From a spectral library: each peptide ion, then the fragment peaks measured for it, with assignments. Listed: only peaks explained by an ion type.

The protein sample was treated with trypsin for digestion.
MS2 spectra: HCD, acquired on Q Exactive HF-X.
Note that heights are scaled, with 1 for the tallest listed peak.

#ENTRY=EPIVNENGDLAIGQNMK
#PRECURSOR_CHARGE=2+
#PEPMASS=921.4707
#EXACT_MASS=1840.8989
# Mass, Abundance, assignment
129.104, 0.065, y1-H2O
147.115, 0.093, y1
183.151, 0.066, int. PI-CO
185.167, 0.217, int. IV-CO
199.110, 0.095, a2
209.095, 0.141, b2-H2O
211.147, 0.065, int. PI
213.163, 0.057, int. IV
214.122, 0.085, int. VN
227.106, 0.101, b2
244.096, 0.100, int. NE
278.157, 0.080, y2
310.217, 0.061, int. PIV
322.180, 0.176, b3-H2O
327.206, 0.073, int. IVN
340.191, 0.154, b3
343.166, 0.069, int. VNE
392.201, 0.191, y3
411.263, 0.054, a4
421.250, 0.240, b4-H2O
439.261, 0.118, b4
520.261, 0.060, y4
535.295, 0.153, b5-H2O
536.283, 0.053, b5-NH3
553.307, 0.059, b5
560.256, 0.066, y5-NH3
577.283, 1.000, y5
664.338, 0.223, b6-H2O
690.369, 0.418, y6
761.408, 0.324, y7
874.492, 0.231, y8
989.525, 0.087, y9
1046.542, 0.322, y10
1160.585, 0.259, y11
1272.611, 0.088, y12-NH3
1289.630, 0.177, y12
1386.651, 0.100, y13-NH3
1403.676, 0.421, y13
1502.751, 0.173, y14
Match probability: 99%

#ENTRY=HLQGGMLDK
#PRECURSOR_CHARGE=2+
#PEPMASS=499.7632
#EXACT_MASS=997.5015
# Mass, Abundance, assignment
101.073, 0.170, imm Q
104.055, 0.727, imm M
110.073, 1.000, imm H
129.104, 0.918, y1-H2O
130.088, 0.432, y1-NH3
147.115, 0.675, y1
223.158, 0.538, a2
251.153, 0.655, b2
262.143, 0.345, y2
361.203, 0.237, b3-H2O
493.258, 0.111, b5
620.317, 0.164, y6
624.300, 0.251, b6
730.363, 0.126, y7-H2O
731.350, 0.250, y7-NH3
748.374, 0.244, y7
852.415, 0.137, b8
861.460, 0.289, y8
Match probability: 99%

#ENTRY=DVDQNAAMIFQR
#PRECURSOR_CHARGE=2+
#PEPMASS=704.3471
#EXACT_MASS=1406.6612
# Mass, Abundance, assignment
120.082, 0.369, imm F
175.121, 0.384, y1
187.110, 1.000, a2
215.105, 0.471, b2
303.181, 0.151, y2
330.133, 0.156, b3
358.140, 0.122, int. DQN
429.177, 0.113, int. DQNA
450.252, 0.642, y3
563.340, 0.481, y4
694.379, 0.599, y5
765.417, 0.940, y6
836.456, 0.601, y7
950.499, 0.709, y8
1078.552, 0.149, y9
1193.581, 0.239, y10
Match probability: 99%

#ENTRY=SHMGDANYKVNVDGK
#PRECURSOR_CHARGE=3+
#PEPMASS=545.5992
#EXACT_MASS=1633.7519
# Mass, Abundance, assignment
104.055, 0.092, imm M
110.073, 0.128, imm H
129.104, 1.000, y1-H2O
130.088, 0.223, y1-NH3
136.078, 0.340, imm Y
147.115, 0.421, y1
186.126, 0.285, y2-H2O
187.110, 0.075, y2-NH3
197.106, 0.164, a2
204.137, 0.770, y2
225.101, 0.955, b2
319.166, 0.155, y3
356.141, 0.169, b3
516.587, 0.131, y14+++
532.279, 0.195, y5
554.297, 0.119, y10++
599.240, 0.087, b6
631.348, 0.335, y6
640.326, 0.175, y12++
705.846, 0.332, y13++
713.273, 0.162, b7
716.330, 0.071, b13++
759.449, 0.151, y7
Match probability: 99%

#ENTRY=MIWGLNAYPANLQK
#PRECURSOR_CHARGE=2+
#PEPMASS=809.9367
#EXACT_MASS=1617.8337
# Mass, Abundance, assignment
101.073, 0.038, imm Q
104.055, 0.069, imm M
129.104, 0.150, y1-H2O
130.088, 0.056, y1-NH3
136.078, 0.190, imm Y
147.115, 0.122, y1
159.094, 0.699, imm W
217.140, 0.489, a2
228.137, 0.076, int. LN
244.111, 0.227, int. WG
245.136, 0.207, b2
275.175, 0.069, y2
283.144, 0.083, int. PAN
356.198, 0.060, int. NLQ
357.197, 0.166, int. IWG
388.260, 0.069, y3
396.229, 0.063, int. PANL
431.216, 0.055, b3
460.246, 0.037, a4
471.244, 0.055, int. WGLN
488.239, 0.346, b4
502.306, 0.073, y4
524.291, 0.089, int. PANLQ
573.333, 0.078, a5
601.328, 0.049, b5
653.372, 0.104, y6-NH3
670.398, 1.000, y6
679.360, 0.086, y12-NH3++
687.873, 0.047, y12++
786.408, 0.056, b7
833.462, 0.398, y7
904.499, 0.251, y8
1018.544, 0.416, y9
1131.629, 0.108, y10
1188.653, 0.262, y11
1374.735, 0.101, y12
Match probability: 99%

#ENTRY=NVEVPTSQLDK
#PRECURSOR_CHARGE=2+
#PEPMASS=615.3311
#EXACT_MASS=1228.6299
# Mass, Abundance, assignment
101.073, 0.103, imm Q
102.057, 0.061, imm E
129.104, 0.448, y1-H2O
130.088, 0.064, y1-NH3
147.115, 0.151, y1
186.126, 1.000, a2
197.096, 0.044, b2-NH3
214.121, 0.646, b2
216.101, 0.066, int. SQ
229.121, 0.085, int. VE
326.138, 0.062, b3-NH3
343.165, 0.524, b3
394.715, 0.086, y7++
442.235, 0.054, b4
527.292, 0.044, int. PTSQL
590.323, 0.054, y5
642.319, 0.101, int. PTSQLD
788.425, 0.956, y7
887.497, 0.203, y8
998.526, 0.079, y9-H2O
1016.540, 0.366, y9
Match probability: 99%